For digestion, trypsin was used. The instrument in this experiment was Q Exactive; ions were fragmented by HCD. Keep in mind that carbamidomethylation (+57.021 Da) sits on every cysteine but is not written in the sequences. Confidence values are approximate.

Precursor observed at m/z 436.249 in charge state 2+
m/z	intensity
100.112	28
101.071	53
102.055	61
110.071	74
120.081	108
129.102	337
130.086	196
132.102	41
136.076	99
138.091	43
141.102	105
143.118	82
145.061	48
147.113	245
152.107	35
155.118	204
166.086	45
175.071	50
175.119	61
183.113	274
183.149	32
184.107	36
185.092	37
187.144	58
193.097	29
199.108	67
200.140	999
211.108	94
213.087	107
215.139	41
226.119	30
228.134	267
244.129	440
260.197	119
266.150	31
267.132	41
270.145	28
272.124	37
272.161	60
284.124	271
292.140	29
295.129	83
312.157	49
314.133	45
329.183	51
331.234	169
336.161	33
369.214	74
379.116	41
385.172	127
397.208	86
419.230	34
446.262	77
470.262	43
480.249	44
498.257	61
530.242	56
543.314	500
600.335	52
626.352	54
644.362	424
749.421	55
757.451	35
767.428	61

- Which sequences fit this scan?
  NLTPDALK, 0.99

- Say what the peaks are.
  129.102 is y(1)-H2O, 130.086 is y(1)-NH3, 147.113 is y(1), 185.092 is int(PD-CO), 187.144 is int(LT-CO), 199.108 is int(TP), 200.140 is a(2), 211.108 is b(2)-NH3, 213.087 is int(PD), 215.139 is int(LT), 228.134 is b(2), 260.197 is y(2), 272.161 is y(5)^2, 284.124 is int(PDA), 312.157 is b(3)-NH3, 314.133 is int(TPD), 329.183 is b(3), 331.234 is y(3), 385.172 is int(TPDA), 397.208 is int(PDAL), 446.262 is y(4), 543.314 is y(5), 626.352 is y(6)-H2O, 644.362 is y(6), 757.451 is y(7)